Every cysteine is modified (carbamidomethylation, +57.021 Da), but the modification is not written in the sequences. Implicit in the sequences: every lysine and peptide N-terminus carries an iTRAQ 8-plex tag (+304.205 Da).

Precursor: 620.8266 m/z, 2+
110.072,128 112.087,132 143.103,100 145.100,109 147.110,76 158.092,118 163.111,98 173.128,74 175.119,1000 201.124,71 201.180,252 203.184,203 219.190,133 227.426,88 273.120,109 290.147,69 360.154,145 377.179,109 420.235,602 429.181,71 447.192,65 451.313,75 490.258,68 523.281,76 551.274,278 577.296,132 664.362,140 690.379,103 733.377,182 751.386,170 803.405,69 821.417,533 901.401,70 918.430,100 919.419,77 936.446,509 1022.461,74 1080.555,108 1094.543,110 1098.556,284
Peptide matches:
1) DMLSISDR, probability 99%
Elemental formula: C44[13C]7H89N14[15N]O18S
Monoisotopic mass: 1239.6436 Da
Precursor mass error: -4.0 ppm
Intensity explained: 60%
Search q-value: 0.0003
Source protein: Myeloid leukemia factor 1 (MLF1, A0A8C2N9A3)
Species: Capra hircus
Stretches of unproven order: none
Fragment annotation: Imm-R-NH3 = 112.087 | y1-NH3 = 158.092 | internal LS-CO = 173.128 | y1 = 175.119 | internal LS = 201.124 | y2-NH3 = 273.120 | y2 = 290.147 | y3-NH3 = 360.154 | y3 = 377.179 | b1 = 420.235 | y4 = 490.258 | a2 = 523.281 | b2 = 551.274 | y5 = 577.296 | b3 = 664.362 | y6 = 690.379 | b4-H2O = 733.377 | b4 = 751.386 | y7-H2O = 803.405 | y7 = 821.417

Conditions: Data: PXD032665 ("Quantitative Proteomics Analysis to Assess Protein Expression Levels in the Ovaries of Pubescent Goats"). The sample was taken from Capra hircus. Sample conditions: strain: Anhui white goat; material: ovary; itraq mix: prepubertal and pubertal ovaries. Proteolysis was carried out with trypsin. Instrument for these spectra: Q Exactive HF.